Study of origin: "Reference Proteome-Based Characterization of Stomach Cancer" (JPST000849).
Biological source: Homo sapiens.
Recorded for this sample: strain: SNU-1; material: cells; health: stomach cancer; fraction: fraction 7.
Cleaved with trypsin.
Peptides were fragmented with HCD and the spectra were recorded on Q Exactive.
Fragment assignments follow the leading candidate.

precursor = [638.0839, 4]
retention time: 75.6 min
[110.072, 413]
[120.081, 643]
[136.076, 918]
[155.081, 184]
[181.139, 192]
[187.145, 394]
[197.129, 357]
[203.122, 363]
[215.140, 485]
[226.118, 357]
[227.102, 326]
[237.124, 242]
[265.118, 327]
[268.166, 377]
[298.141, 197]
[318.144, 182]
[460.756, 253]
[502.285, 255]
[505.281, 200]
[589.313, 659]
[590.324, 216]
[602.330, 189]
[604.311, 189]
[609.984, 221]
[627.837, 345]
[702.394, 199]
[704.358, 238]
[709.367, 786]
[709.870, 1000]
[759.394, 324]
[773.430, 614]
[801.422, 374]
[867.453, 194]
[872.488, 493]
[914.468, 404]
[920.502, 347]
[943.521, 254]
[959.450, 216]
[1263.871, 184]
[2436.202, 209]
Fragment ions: y1 at 181.14, y3++ at 203.12, y4 at 502.29, y5 at 589.31, y6 at 702.39, y7 at 773.43, y8 at 872.49, y9++ at 505.28, y12++ at 627.84, y13++ at 709.37, y15++ at 801.42, y17++ at 914.47, y17+++ at 609.98, y23 at 2436.20, b2 at 215.14, y11-H2O++ at 590.32, b2-H2O at 197.13, b3-H2O at 268.17, b7-H2O at 704.36, a2 at 187.15, PE internal at 227.10, YT-CO internal at 237.12, YT internal at 265.12, PEA internal at 298.14, H immonium at 110.07, Y immonium at 136.08, y13++ isotope at 709.87
Best match: LTAYTATPEAIYGTSHVAISPSHR(+6) (0.99)
Formula: C107[13C]6H175N31O36 | Mass error: +1.9 ppm | Bond coverage: 14 of 23 | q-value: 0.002 | Protein match: Leucine--tRNA ligase, mitochondrial (LARS2, Q15031) | Location: 296-319 | Taxon: Homo sapiens | Observed mass: 2548.306 Da